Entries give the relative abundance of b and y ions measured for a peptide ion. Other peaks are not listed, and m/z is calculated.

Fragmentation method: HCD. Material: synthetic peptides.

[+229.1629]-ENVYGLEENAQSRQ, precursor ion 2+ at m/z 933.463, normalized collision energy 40
147.076 0.12 y1
303.178 0.06 y2
359.213 0.64 b1
390.210 0.11 y3
473.256 1.00 b2
518.268 0.06 y4
572.324 0.52 b3
589.305 0.09 y5
703.348 0.26 y6
735.387 0.30 b4
792.409 0.55 b5
832.391 0.19 y7
860.429 0.05 b13(2+)
905.493 0.23 b6
961.433 0.11 y8
1034.536 0.23 b7
1074.517 0.04 y9
1131.539 0.17 y10
1163.578 0.10 b8
1277.621 0.10 b9
1294.602 0.22 y11
1348.658 0.03 b10
1393.671 0.06 y12
1507.714 0.09 y13

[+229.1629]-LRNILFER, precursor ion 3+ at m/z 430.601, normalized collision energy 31
175.119 1.00 y1
226.119 0.05 y3(2+)
250.181 0.41 b2(2+)
304.162 0.13 y2
307.203 0.42 b3(2+)
343.254 0.11 b1
363.745 0.21 b4(2+)
420.287 0.53 b5(2+)
451.230 0.99 y3
474.275 0.03 y7(2+)
493.821 0.59 b6(2+)
499.355 0.02 b2
558.342 0.86 b7(2+)
564.314 0.79 y4
613.398 0.02 b3
677.398 0.24 y5
726.482 0.03 b4
791.441 0.21 y6
839.566 0.11 b5
986.635 0.05 b6

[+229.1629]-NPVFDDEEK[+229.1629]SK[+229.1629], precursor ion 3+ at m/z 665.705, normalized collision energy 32
344.213 1.00 b1
376.276 0.11 y1
410.786 0.22 y3(2+)
441.266 0.06 b2
463.308 0.15 y2
475.308 0.17 y4(2+)
539.829 0.71 y5(2+)
540.334 0.61 b3
597.343 0.58 y6(2+)
654.856 0.09 y7(2+)
687.403 0.07 b4
728.390 0.20 y8(2+)
766.904 0.06 b9(2+)
777.924 0.06 y9(2+)
802.430 0.24 b5
810.419 0.04 b10(2+)
826.451 0.97 y10(2+)
917.457 0.26 b6
949.608 0.02 y4
1046.499 0.05 b7
1078.651 0.02 y5
1175.542 0.06 b8
1193.678 0.03 y6
1308.705 0.03 y7
1455.773 0.04 y8

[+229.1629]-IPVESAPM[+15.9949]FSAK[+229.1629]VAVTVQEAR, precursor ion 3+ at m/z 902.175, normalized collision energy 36
175.119 0.14 y1
246.156 0.21 y2
343.254 1.00 b1
375.199 0.02 y3
440.307 0.02 b2
503.257 0.04 y4
539.375 0.04 b3
602.326 0.03 y5
665.406 0.05 y10(2+)
668.418 0.06 b4
700.925 0.04 y11(2+)
703.373 0.08 y6
744.441 0.04 y12(2+)
755.450 0.07 b5
802.442 0.06 y7
817.975 0.05 y13(2+)
826.487 0.15 b6
873.479 0.13 y8
916.523 0.01 b13(2+)
940.019 0.08 y15(2+)
972.547 0.09 y9
975.538 0.03 y16(2+)
1001.576 0.02 b15(2+)
1019.054 0.02 y17(2+)
1083.575 0.02 y18(2+)
1101.634 0.07 b17(2+)
1181.635 0.18 y20(2+)
1329.805 0.05 y10
1400.842 0.04 y11
1487.874 0.03 y12
1634.943 0.02 y13

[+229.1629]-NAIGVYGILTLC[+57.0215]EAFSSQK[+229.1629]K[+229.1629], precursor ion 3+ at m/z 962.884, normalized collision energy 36
344.213 0.35 b1
367.270 0.04 y2(2+)
376.276 0.47 y1
415.250 0.61 b2
431.300 0.08 y3(2+)
474.816 0.10 y4(2+)
518.332 0.22 y5(2+)
528.334 0.55 b3
585.356 0.49 b4
591.866 0.18 y6(2+)
627.385 0.24 y7(2+)
684.424 0.78 b5
691.906 0.10 y8(2+)
733.534 0.18 y2
771.921 0.24 y9(2+)
828.463 0.20 y10(2+)
847.488 0.43 b6
861.592 0.12 y3
878.987 0.22 y11(2+)
904.509 1.00 b7
935.529 0.29 y12(2+)
948.624 0.29 y4
992.071 0.08 y13(2+)
1017.593 0.69 b8
1020.582 0.22 y14(2+)
1035.656 0.57 y5
1102.114 0.31 y15(2+)
1130.677 0.33 b9
1151.648 0.08 y16(2+)
1180.158 0.29 y17(2+)
1182.725 0.41 y6
1231.725 0.18 b10
1236.700 0.10 y18(2+)
1253.762 0.37 y7
1256.188 0.08 b19(2+)
1272.219 0.06 y19(2+)
1344.809 0.06 b11
1382.804 0.22 y8
1542.835 0.33 y9
1633.882 0.04 b13
1655.919 0.12 y10
1704.919 0.04 b14
1756.967 0.14 y11
1870.051 0.06 y12

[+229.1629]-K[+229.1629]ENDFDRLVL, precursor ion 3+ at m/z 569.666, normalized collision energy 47
132.102 0.06 y1
231.170 0.11 y2
294.218 0.08 b1(2+)
358.739 0.10 b2(2+)
415.760 0.14 b3(2+)
473.274 1.00 b4(2+)
500.355 0.31 y4
546.808 0.07 b5(2+)
587.428 0.02 b1
604.322 0.56 b6(2+)
615.382 0.03 y5
762.451 0.19 y6
877.478 0.03 y7
945.541 0.02 b4
991.521 0.04 y8
1120.563 0.03 y9
1207.636 0.04 b6

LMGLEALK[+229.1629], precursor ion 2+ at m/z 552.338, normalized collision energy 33
245.132 0.27 b2
302.153 0.70 b3
376.276 0.81 y1
415.237 0.06 b4
489.360 0.75 y2
495.796 0.03 y7(2+)
544.280 0.04 b5
560.397 1.00 y3
615.317 0.05 b6
689.440 0.97 y4
802.524 0.10 y5
859.545 0.61 y6
990.586 0.03 y7

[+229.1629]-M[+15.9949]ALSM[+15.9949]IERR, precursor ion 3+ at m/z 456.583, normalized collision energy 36
166.114 1.00 y2(2+)
175.119 0.53 y1
230.635 0.03 y3(2+)
287.177 0.14 y4(2+)
331.220 0.14 y2
360.695 0.03 y5(2+)
377.206 0.12 b1
448.243 0.25 b2
460.263 0.12 y3
460.753 0.03 y7(2+)
496.271 0.19 y8(2+)
561.327 0.08 b3
573.347 0.07 y4
648.359 0.07 b4

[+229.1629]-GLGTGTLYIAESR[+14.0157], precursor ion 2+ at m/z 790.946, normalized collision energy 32
189.135 0.45 y1
276.167 1.00 y2
287.192 0.25 b1
400.276 0.32 b2
405.209 0.04 y3
457.297 0.11 b3
476.246 0.08 y4
558.345 0.11 b4
589.330 0.11 y5
615.366 0.06 b5
716.414 0.15 b6
829.498 0.24 b7
992.561 0.17 b8
1023.547 0.05 y9
1105.646 0.08 b9
1176.683 0.05 b10
1181.616 0.08 y11
1305.725 0.05 b11

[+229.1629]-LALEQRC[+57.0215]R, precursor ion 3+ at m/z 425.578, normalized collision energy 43
175.119 0.40 y1
246.129 0.01 y3(2+)
310.158 0.27 y4(2+)
335.150 0.24 y2
343.254 0.63 b1
374.680 0.01 y5(2+)
414.291 1.00 b2
431.222 0.05 y6(2+)
466.740 0.11 y7(2+)
470.793 0.02 b6(2+)
527.375 0.26 b3
619.309 0.01 y4
656.418 0.08 b4
748.352 0.01 y5

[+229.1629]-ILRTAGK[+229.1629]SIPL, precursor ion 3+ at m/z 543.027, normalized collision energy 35
229.155 1.00 y2
306.723 0.10 b3(2+)
342.239 0.02 y3
343.254 0.10 b1
357.247 0.02 b4(2+)
392.766 0.02 b5(2+)
421.276 0.01 b6(2+)
456.338 0.03 b2
586.372 0.02 y9(2+)
599.905 0.04 b7(2+)
642.914 0.11 y10(2+)
643.421 0.28 b8(2+)
699.964 0.28 b9(2+)
843.550 0.02 y6
914.587 0.02 y7
1015.635 0.01 y8

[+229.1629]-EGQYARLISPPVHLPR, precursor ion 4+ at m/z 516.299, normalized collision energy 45
175.119 0.60 y1
261.661 0.23 y4(2+)
272.172 0.74 y2
359.213 0.13 b1
359.722 0.03 y6(2+)
385.256 0.44 y3
408.248 0.04 y7(2+)
416.234 0.10 b2
467.751 0.88 b6(2+)
522.315 0.67 y4
524.293 0.43 b7(2+)
544.293 0.26 b3
580.835 0.41 b8(2+)
621.383 0.19 y5
624.351 1.00 b9(2+)
672.877 0.06 b10(2+)
707.356 0.12 b4
718.436 0.21 y6
721.404 0.09 b11(2+)
770.938 0.03 b12(2+)
778.393 0.07 b5
815.489 0.02 y7
902.521 0.02 y8
1047.578 0.03 b7
1247.695 0.01 b9

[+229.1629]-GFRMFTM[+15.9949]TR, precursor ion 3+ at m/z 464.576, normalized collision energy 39
175.119 1.00 y1
212.105 0.02 y3(2+)
276.167 0.23 y2
287.192 0.27 b1
295.684 0.47 b3(2+)
361.204 0.11 b4(2+)
423.202 0.02 y3
434.260 0.37 b2
434.739 0.09 b5(2+)
485.263 0.18 b6(2+)
524.250 0.04 y4
671.318 0.02 y5
969.518 0.05 b6